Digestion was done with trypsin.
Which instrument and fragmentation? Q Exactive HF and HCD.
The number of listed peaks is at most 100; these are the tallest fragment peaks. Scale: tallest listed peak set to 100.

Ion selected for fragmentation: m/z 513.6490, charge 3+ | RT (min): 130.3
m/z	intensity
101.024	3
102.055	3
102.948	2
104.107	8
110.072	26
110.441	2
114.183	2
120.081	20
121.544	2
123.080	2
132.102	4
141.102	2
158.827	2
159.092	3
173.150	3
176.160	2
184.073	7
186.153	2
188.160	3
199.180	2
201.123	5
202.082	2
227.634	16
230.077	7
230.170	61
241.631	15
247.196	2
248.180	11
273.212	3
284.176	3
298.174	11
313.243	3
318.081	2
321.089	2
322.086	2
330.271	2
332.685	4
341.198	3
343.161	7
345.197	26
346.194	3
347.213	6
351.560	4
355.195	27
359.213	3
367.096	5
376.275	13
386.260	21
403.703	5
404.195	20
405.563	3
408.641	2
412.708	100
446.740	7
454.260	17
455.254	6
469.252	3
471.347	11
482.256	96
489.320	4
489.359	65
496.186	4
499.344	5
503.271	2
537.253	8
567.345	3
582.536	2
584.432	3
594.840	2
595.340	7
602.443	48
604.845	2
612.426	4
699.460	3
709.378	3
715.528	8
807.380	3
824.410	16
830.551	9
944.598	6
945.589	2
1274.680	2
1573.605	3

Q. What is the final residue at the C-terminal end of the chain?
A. It is leucine or isoleucine (L/I).

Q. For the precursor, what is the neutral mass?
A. 1537.925 Da, which is the difference m/z − 1.00728 multiplied by 3.

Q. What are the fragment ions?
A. 132.102 y1 +I | 489.359 y2 +K(tmt) | 602.443 y3 +I | 715.528 y4 +I | 830.551 y5 +D | 944.598 y6 +N | 345.197 b1 +(tmt)-D | 482.256 b2 +H | 241.631 b2++ | 595.340 b3 +I | 298.174 b3++ | 709.378 b4 +N | 355.195 b4++ | 824.410 b5 +D | 412.708 b5++ | 469.252 b6++ +I | 471.347 y2-H2O | 584.432 y3-H2O | 807.380 b5-NH3 | 403.703 b5-H2O++ | 404.195 b5-NH3++ | 454.260 a2 | 567.345 a3 | 202.082 int. ND-CO | 230.077 int. ND | 343.161 int. IND | 699.460 int. DIIK(tmt) | 110.072 imm H | 230.170 cleaved tag

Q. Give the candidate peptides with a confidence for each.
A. (tmt)-DHINDIIK(tmt)I, 0.99

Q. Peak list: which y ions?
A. y1, y2, y3, y4, y5 and y6.

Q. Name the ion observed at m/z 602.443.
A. m/z: 602.443 | Ion: y3 | Description: the last 3 residues (IKI), charge 1+